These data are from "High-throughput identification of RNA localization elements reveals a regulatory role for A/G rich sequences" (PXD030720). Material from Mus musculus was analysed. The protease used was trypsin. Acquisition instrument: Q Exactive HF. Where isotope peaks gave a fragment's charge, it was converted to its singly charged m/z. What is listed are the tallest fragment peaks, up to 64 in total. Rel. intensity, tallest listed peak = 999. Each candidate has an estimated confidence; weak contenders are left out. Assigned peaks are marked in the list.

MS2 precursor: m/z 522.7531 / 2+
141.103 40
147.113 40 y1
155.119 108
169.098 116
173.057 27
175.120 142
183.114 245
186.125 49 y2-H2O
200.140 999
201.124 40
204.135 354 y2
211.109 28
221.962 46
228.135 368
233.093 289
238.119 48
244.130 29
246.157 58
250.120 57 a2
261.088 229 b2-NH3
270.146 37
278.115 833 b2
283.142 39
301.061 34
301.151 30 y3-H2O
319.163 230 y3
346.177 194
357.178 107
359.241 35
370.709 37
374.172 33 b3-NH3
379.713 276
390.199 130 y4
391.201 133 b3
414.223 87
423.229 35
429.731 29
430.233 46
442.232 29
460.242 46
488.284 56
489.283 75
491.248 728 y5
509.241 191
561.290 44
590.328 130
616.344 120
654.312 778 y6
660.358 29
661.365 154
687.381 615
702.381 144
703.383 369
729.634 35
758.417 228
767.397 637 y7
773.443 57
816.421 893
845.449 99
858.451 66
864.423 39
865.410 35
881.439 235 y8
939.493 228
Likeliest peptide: YNLYTADGK - confident, 99%
PTMs: none | Formula: C47H69N11O16 | Theoretical neutral mass: 1043.4924 Da | Precursor error: -0.7 ppm | Share of listed intensity explained: 38% | Bond coverage: 8 of 8 | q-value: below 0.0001 | Protein's organism: Mus musculus | Stretches of unproven order: none